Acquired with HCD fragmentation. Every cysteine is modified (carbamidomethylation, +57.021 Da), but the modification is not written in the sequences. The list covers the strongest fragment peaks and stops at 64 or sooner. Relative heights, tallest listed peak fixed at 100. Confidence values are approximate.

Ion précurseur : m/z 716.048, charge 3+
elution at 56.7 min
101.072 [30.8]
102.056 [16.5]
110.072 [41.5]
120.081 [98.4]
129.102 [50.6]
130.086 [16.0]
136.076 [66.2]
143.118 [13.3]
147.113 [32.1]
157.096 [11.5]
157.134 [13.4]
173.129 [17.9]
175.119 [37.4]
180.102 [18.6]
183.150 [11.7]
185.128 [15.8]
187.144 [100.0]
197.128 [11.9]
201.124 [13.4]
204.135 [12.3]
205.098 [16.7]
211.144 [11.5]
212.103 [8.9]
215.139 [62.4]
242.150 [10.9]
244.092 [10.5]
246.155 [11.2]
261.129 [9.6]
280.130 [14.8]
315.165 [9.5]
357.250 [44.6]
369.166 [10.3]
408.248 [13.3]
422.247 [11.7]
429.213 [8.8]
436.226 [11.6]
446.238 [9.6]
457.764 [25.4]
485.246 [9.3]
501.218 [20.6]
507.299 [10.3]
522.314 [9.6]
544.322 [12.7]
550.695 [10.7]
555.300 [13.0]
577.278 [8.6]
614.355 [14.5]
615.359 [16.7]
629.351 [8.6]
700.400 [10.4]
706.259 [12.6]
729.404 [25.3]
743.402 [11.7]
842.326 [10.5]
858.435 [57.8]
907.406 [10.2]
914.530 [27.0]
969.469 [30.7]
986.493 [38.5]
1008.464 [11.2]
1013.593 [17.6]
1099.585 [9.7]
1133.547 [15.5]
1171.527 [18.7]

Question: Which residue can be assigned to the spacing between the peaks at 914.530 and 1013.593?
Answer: Observed 99.063, residue mass 99.068, matched to valine (V).

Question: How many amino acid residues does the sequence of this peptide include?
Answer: Peptide length = 20 residues.

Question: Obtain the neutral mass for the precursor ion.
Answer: Mass (neutral) 2145.122 Da, computed as (m/z − 1.00728) × 3.

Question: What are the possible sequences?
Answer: TIALHHGLAVFQDEGAEPLK
Chance of being right: 0.99

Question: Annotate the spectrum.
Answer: 101.07: Imm-Q, 102.06: Imm-E, 110.07: Imm-H, 120.08: Imm-F, 129.10: y1-H2O, 130.09: y1-NH3, 147.11: y1, 157.13: internal IA-CO, 183.15: internal PL-CO, 185.13: internal IA, 187.14: a2, 197.13: b2-H2O, 211.14: internal PL, 215.14: b2, 242.15: internal GLA, 244.09: internal QD, 357.25: y3, 422.25: b8^2, 446.24: internal AVFQ, 457.76: b9^2, 507.30: b10^2, 614.36: y6, 743.40: y7, 858.44: y8, 914.53: b9, 969.47: y9-NH3, 986.49: y9, 1013.59: b10, 1133.55: y10

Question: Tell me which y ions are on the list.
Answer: y1, y3, y6, y7, y8, y9 and y10.